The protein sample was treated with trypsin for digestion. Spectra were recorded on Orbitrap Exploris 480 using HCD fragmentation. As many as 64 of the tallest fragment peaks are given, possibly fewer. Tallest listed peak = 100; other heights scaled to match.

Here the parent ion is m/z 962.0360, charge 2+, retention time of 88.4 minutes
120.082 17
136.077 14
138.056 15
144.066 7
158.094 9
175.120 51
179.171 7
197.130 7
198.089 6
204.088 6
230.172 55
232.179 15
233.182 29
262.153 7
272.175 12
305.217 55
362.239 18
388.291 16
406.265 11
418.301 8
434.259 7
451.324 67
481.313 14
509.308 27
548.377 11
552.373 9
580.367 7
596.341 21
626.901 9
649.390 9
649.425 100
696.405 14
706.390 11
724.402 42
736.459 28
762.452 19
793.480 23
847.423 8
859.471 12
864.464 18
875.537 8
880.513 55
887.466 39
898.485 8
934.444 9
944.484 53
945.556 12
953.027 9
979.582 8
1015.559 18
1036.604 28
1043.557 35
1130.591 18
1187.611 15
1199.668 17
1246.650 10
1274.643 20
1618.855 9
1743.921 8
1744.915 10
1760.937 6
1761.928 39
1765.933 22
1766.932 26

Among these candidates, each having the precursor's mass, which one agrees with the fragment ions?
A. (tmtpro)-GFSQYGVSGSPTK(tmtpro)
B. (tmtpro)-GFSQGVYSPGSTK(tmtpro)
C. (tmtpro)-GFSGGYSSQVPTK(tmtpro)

Candidate A: (tmtpro)-GFSQYGVSGSPTK(tmtpro). Ion matches (b and y): 19 for A, 11 for B and 7 for C.

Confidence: confident
Annotation: y1 +K(tmtpro) = 451.324, y2 +T = 552.373, y3 +P = 649.425, y4 +S = 736.459, y5 +G = 793.480, y6 +S = 880.513, y7 +V = 979.582, y8 +G = 1036.604, y9 +Y = 1199.668, b1 +(tmtpro)-G = 362.239, b2 +F = 509.308, b3 +S = 596.341, b4 +Q = 724.402, b5 +Y = 887.466, b6 +G = 944.484, b7 +V = 1043.557, b8 +S = 1130.591, b9 +G = 1187.611, b10 +S = 1274.643, b4-H2O = 706.390, a2 = 481.313, a4 = 696.405, a5 = 859.471, a7 = 1015.559, a10 = 1246.650, p-H2O²⁺ = 953.027, imm. F = 120.082, imm. Y = 136.077, cleaved tag = 305.217